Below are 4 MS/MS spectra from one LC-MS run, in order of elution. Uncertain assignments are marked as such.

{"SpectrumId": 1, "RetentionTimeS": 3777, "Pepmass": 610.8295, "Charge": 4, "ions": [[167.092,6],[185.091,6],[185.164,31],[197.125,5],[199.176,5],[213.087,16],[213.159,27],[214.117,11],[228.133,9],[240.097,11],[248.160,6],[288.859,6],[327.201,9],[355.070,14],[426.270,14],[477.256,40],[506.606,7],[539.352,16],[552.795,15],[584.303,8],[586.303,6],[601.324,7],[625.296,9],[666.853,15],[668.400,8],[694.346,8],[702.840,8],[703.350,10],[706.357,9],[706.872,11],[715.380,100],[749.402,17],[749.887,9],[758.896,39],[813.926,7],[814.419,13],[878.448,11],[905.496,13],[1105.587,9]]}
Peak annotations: 185.091 = internal-SP; 185.164 = a2; 213.087 = internal-PD; 213.159 = b2; 214.117 = internal-VN; 228.133 = internal-NI; 248.160 = y2; 327.201 = internal-LVN; 426.270 = b4; 477.256 = y13^3; 539.352 = b5; 552.795 = y10^2; 666.853 = y12^2; 668.400 = b6; 706.872 = y13-NH3^2; 715.380 = y13^2; 749.402 = y6; 749.887 = y14-H2O^2; 758.896 = y14^2; 813.926 = y15-H2O^2; 814.419 = y15-NH3^2; 878.448 = y16-NH3^2; 905.496 = y8
Top hit: VLVNIEQQSPDIAQGVH(cam)GHLTK
Confidence: unlikely
Not ruled out: VLVNIEQQSPDIAQGVHGH(cam)LTK (unlikely)
Observed mass: 2439.289 Da

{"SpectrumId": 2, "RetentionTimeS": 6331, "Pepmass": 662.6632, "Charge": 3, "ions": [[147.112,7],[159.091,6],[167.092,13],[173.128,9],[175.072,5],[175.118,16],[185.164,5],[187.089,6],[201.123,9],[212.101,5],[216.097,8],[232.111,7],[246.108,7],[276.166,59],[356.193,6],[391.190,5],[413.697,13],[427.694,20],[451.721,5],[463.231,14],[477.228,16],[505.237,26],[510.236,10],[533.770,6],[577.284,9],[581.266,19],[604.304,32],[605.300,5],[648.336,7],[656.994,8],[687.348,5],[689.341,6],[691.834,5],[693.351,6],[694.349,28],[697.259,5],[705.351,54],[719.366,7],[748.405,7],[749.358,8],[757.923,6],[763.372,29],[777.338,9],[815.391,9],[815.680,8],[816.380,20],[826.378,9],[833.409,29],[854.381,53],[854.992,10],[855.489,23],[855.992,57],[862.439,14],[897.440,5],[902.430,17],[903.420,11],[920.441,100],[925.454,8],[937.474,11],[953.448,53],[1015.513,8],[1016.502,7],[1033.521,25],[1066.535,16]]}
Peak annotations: 173.128 = a2; 175.118 = y1; 201.123 = b2; 216.097 = internal-SQ; 276.166 = y2; 391.190 = y3; 427.694 = b7^2; 451.721 = y8-H2O^2; 477.228 = b8^2; 505.237 = y4; 533.770 = b9^2; 577.284 = b10^2; 581.266 = b5; 604.304 = y5; 691.834 = b12^2; 694.349 = b6; 705.351 = y6; 815.391 = y7-H2O; 816.380 = y7-NH3; 833.409 = y7; 854.381 = b7; 902.430 = y8-H2O; 903.420 = y8-NH3; 920.441 = y8; 925.454 = a8; 953.448 = b8; 1015.513 = y9-H2O; 1016.502 = y9-NH3; 1033.521 = y9; 1066.535 = b9
Top hit: SLH(cam)DALC(cam)VLSQTVNDTR
Confidence: likely
Not ruled out: SLHD(cam)ALC(cam)VLSQTVNDTR (unlikely)
Observed mass: 1984.968 Da

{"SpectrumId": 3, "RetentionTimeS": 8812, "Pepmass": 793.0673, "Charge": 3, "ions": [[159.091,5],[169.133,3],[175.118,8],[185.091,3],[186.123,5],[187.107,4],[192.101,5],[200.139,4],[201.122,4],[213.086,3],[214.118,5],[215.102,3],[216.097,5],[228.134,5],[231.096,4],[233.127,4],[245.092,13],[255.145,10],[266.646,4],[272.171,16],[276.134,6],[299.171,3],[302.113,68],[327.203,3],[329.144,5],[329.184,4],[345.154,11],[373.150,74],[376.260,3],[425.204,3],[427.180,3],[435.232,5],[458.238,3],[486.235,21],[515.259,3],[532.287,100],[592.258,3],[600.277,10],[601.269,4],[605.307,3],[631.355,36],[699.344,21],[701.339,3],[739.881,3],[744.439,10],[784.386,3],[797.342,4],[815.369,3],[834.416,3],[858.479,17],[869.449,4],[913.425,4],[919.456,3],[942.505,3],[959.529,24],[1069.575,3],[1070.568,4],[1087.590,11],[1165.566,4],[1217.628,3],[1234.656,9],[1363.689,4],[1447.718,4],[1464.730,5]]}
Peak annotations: 175.118 = y1; 186.123 = internal-NV-CO; 187.107 = internal-VD-CO; 200.139 = internal-LN-CO; 201.122 = internal-VT; 213.086 = internal-TE-H2O; 214.118 = internal-NV; 215.102 = internal-VD; 216.097 = internal-TN; 228.134 = internal-LN; 231.096 = internal-TE; 245.092 = b2; 255.145 = y2-NH3; 266.646 = y4^2; 272.171 = y2; 276.134 = internal-FQ; 299.171 = internal-ALN; 302.113 = b3; 327.203 = internal-LNV; 329.144 = internal-NVD; 329.184 = internal-TNL; 345.154 = a4; 373.150 = b4; 435.232 = y3; 458.238 = a5; 486.235 = b5; 515.259 = y4-NH3; 532.287 = y4; 600.277 = b6; 631.355 = y5; 699.344 = b7; 744.439 = y6; 797.342 = b8-NH3; 858.479 = y7; 942.505 = y8-NH3; 959.529 = y8; 1069.575 = y9-H2O; 1070.568 = y9-NH3; 1087.590 = y9; 1217.628 = y10-NH3; 1234.656 = y10; 1363.689 = y11; 1447.718 = y12-NH3
Top hit: FD(-h2o)GALNVDVTEFQTNLVPYPR
Confidence: probable
Not ruled out: none
Modified residues: dehydration on D2
Precursor mass error: +2.1 ppm
Bonds covered: 17 of 20
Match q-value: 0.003
Observed mass: 2376.180 Da
Residues the ladder does not order: F1-D2, D8-T10

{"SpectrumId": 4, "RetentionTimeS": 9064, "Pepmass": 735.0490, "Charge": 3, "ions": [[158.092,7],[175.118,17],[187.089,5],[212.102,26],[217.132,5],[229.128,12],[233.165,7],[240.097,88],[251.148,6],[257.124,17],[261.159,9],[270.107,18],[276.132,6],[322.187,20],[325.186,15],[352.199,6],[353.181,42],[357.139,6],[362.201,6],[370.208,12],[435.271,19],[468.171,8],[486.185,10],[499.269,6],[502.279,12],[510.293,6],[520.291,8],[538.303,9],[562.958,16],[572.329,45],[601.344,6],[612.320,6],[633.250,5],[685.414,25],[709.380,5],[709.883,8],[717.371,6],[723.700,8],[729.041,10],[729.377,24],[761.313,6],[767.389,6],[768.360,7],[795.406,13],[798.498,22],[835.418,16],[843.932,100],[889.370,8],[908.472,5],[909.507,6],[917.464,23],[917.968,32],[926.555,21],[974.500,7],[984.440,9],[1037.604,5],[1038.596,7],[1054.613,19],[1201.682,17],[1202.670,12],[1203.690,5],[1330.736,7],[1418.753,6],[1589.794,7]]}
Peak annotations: 158.092 = a1; 175.118 = y1; 229.128 = a2; 233.165 = internal-LF-CO; 240.097 = b2-NH3; 251.148 = internal-LH; 257.124 = b2; 261.159 = internal-LF; 270.107 = internal-PGD; 276.132 = internal-FQ; 322.187 = y2; 352.199 = b3-H2O; 353.181 = b3-NH3; 357.139 = internal-PGDS; 370.208 = b3; 435.271 = y3; 486.185 = internal-PGDSE; 499.269 = b4-H2O; 572.329 = y4; 601.344 = y9^2; 633.250 = internal-PGDSEF; 685.414 = y5; 709.380 = y11^2; 709.883 = y11^2 isotope; 729.041 = parent-H2O^3; 729.377 = parent-NH3^3; 768.360 = b7-H2O; 795.406 = y13^2; 798.498 = y6; 835.418 = y14-NH3^2; 843.932 = y14^2; 917.464 = y15^2; 917.968 = y15^2 isotope; 926.555 = y7; 984.440 = b9-H2O; 1054.613 = y8; 1201.682 = y9; 1330.736 = y10; 1589.794 = y13
Top hit: (cam)-QALFPGDSEFQQLLHIFR
Confidence: possible
Not ruled out: none
Observed mass: 2202.125 Da

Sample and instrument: The sample originates from Arabidopsis thaliana. The study determines the structure and flexibility of the plant TPLATE endocytic complex by integrative structural approaches including crosslinking mass spectrometry. Proteins were digested with trypsin.